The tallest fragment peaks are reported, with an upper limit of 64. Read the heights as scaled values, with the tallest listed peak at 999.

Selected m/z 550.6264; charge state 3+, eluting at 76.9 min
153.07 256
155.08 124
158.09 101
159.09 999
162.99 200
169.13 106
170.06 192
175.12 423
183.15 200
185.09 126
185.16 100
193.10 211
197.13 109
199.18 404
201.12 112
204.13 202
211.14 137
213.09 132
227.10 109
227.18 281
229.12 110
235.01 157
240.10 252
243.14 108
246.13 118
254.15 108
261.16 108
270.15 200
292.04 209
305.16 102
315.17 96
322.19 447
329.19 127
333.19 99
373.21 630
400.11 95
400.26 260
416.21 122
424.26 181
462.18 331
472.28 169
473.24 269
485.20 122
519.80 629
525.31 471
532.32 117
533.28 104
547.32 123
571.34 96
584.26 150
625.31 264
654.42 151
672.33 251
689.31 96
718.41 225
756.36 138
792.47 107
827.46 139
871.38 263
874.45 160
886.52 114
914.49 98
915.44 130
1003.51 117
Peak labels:
- 204.13: y2 +GK
- 416.21: y4 +PD
- 473.24: y5 +G
- 672.33: y7 +AQ
- 915.44: y9 +GW
- 315.17: b3 +KGE
- 525.31: b5 +PL
- 792.47: b8 +PLG
- 584.26: y6-NH3
- 254.15: b5-H2O 2+
- 718.41: b7-NH3
- 159.09: imm W
Candidate: KGEPLPLGWAQGPDGK, high
Modified residues: none
Molecular formula: C75H116N20O22
Share of listed intensity explained: 24%
Bond coverage: 8 of 15
Measured neutral mass: 1648.857 Da
Residues whose order the peaks leave open: K1-E3, P4-L5, P6-L7, A10-Q11, P13-D14, G15-K16

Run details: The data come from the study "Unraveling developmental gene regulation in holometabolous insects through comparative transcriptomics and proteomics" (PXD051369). Sample organism: Bombyx mori. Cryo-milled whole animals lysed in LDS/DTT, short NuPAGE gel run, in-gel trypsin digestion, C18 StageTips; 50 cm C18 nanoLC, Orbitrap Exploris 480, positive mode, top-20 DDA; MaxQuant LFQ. For digestion, trypsin was used. Instrument: Orbitrap Exploris 480, HCD.